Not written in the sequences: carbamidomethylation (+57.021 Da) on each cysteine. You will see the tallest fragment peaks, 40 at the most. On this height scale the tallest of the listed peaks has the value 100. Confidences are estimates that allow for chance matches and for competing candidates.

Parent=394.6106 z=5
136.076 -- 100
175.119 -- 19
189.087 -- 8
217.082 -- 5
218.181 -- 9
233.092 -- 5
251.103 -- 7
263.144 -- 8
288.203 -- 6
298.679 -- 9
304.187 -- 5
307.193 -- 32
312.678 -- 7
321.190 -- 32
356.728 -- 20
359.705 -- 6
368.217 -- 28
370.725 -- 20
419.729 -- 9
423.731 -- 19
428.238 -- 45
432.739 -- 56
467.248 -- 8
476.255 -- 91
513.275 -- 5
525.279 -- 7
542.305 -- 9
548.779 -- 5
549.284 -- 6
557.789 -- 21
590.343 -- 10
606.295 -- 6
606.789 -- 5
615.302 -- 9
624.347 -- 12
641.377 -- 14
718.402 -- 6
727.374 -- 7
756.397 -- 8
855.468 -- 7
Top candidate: KARGEVVDYSEQYRIR [secure]
Mods: none; Elemental formula: C85H137N27O27; Monoisotopic mass: 1968.0177 Da; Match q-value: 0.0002; From protein: Histone acetyltransferase KAT6A (KAT6A, Q92794); Position in protein: 425-440; Species: Homo sapiens
Matched peaks:
mz,ion
136.076,immonium Y
175.119,y1
189.087,int SE-CO
217.082,int SE
233.092,int YS-H2O
251.103,int YS
263.144,b5-NH3++
288.203,y2
304.187,y4++
312.678,b6-NH3++
321.190,b6++
359.705,y5-NH3++
368.217,y5++
370.725,b7++
419.729,b8-NH3++
423.731,y6-H2O++
428.238,b8++
432.739,y6++
467.248,y7-H2O++
476.255,y7++
525.279,b5-NH3
542.305,b5
548.779,y8-H2O++
549.284,y8-H2O++ 13C
557.789,y8++
590.343,y4-NH3
606.295,y9-H2O++
606.789,y9-NH3++
615.302,y9++
624.347,b6-NH3
641.377,b6
718.402,y5-NH3
855.468,b8

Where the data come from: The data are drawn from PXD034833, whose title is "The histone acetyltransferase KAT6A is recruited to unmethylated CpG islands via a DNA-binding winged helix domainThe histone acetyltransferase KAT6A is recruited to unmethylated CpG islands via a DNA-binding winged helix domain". Species: Homo sapiens. Experimental condition: strain: HEK293; material: cells; extract: FLAG immunoprecipitation. Protease for the digest: trypsin. Fragmentation: HCD; instrument: Q Exactive HF.